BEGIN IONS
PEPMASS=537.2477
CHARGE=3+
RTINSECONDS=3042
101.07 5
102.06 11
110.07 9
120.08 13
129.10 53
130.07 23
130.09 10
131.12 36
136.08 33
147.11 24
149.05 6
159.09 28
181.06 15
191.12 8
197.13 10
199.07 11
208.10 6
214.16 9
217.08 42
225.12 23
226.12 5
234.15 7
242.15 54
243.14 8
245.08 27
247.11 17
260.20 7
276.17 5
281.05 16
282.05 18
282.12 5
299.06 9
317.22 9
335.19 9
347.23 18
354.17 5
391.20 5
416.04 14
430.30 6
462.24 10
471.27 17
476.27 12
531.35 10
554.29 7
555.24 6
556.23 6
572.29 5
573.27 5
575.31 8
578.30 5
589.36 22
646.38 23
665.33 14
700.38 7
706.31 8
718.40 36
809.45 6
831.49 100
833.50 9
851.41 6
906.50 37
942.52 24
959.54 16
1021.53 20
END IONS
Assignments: a1 (101.07), imm(H) (110.07), y1-H2O (129.10), y1-NH3 (130.09), imm(Y) (136.08), y1 (147.11), y2 (234.15), y3 (335.19), y5 (578.30), y6 (665.33), y7 (851.41)
Peptide: QYGSHWWSGWTSK [0.99]
Mods: none
Calculated mass: 1608.7110 Da
Precursor error: +6.4 ppm
Backbone bonds with an ion: 6 of 12
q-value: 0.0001
From protein: Mitochondrial outer membrane protein OM45 (OM45, P16547)
Position in protein: 334-346
Protein's organism: Saccharomyces cerevisiae
Residues whose order the peaks leave open: Q1-W6, G9-W10

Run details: This sample is of Saccharomyces cerevisiae origin. Cleaved with trypsin. Fragmentation = HCD.